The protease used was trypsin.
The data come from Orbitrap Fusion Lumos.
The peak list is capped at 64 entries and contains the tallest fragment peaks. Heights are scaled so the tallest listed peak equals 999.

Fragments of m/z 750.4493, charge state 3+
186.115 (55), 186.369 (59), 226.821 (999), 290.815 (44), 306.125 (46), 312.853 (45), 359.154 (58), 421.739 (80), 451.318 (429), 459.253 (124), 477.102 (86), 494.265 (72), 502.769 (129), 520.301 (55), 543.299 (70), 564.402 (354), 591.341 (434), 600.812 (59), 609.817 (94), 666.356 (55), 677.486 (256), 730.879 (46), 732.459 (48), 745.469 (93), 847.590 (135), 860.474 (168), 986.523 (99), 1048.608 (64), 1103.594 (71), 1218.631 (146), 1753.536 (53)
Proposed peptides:
* [+304.2071]-SQAPTAGSVDLAGILLK[+304.2071] (confident)
Molecular formula: C88[13C]14H175N21[15N]4O30
Calculated monoisotopic mass: 2248.3288 Da
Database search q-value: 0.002
Precursor neutral mass: 2248.326 Da
Specificity: one end was not made by the enzyme
Stretches of unproven order: S1-Q2, P4-A6, G7-V9, L11-A12, G13-I14
Annotated peaks: 591.34 = b3, 451.32 = y1, 564.40 = y2, 677.49 = y3, 860.47 = b6, 1218.63 = b10, 847.59 = y5, 986.52 = b8-H2O, 1103.59 = b9, 359.15 = int(GSVD), 520.30 = b2